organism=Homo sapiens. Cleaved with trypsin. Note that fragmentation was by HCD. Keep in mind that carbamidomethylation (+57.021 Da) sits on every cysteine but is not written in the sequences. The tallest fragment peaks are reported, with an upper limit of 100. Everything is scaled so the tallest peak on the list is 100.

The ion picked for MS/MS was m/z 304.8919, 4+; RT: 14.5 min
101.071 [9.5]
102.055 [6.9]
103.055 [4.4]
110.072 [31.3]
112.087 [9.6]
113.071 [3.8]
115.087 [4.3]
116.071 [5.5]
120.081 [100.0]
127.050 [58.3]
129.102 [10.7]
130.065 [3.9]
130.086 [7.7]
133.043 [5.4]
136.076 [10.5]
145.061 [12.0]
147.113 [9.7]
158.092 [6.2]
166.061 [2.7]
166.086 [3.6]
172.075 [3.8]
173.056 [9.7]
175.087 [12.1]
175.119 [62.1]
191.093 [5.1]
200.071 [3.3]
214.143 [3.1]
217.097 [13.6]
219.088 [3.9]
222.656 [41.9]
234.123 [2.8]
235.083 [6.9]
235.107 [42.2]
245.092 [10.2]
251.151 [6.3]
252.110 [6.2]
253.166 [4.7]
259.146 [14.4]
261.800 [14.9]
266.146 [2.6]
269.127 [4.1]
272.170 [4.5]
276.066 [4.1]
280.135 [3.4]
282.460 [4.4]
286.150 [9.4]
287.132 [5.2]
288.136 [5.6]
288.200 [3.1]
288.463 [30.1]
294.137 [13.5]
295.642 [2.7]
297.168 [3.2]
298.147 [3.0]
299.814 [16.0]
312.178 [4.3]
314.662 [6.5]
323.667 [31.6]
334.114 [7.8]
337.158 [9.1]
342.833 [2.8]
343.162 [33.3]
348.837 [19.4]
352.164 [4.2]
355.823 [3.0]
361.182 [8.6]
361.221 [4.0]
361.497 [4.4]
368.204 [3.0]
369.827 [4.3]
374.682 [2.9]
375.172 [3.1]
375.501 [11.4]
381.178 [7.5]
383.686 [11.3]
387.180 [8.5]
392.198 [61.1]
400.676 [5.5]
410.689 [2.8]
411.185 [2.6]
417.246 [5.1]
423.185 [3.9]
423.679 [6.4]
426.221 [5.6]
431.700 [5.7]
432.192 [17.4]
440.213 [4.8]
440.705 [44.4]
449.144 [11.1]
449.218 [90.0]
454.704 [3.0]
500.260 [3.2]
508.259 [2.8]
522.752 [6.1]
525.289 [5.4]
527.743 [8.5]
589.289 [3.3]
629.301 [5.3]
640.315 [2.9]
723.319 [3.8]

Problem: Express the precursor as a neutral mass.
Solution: (m/z − 1.00728) × 4 = 1215.538 Da.

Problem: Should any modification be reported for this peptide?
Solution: No, there is none to report.

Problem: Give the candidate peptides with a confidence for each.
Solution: GDFNHERGER 99%

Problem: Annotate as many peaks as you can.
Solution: 102.055 -> imm(E), 110.072 -> imm(H), 112.087 -> imm(R-17), 120.081 -> imm(F), 145.061 -> a2, 158.092 -> y1-17, 173.056 -> b2, 175.119 -> y1, 252.110 -> internal NH, 259.146 -> y4^2+, 261.800 -> y6^3+, 286.150 -> y2-18, 287.132 -> y2-17, 299.814 -> y7^3+, 314.662 -> y5-18^2+, 323.667 -> y5^2+, 348.837 -> y8^3+, 361.182 -> y3, 383.686 -> y6-17^2+, 387.180 -> y9^3+, 392.198 -> y6^2+, 440.213 -> y7-18^2+, 440.705 -> y7-17^2+, 449.218 -> y7^2+, 500.260 -> y4-17, 522.752 -> y8^2+, 629.301 -> y5-17

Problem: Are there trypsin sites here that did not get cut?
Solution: Count: 1. Location: after R7.

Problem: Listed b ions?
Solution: b2.

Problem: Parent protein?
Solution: Sodium/potassium-transporting ATPase subunit beta-1 (ATP1B1, P05026), residues 137 to 146.

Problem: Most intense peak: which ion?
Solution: m/z 120.081 corresponds to imm(F), i.e. the immonium ion of phenylalanine.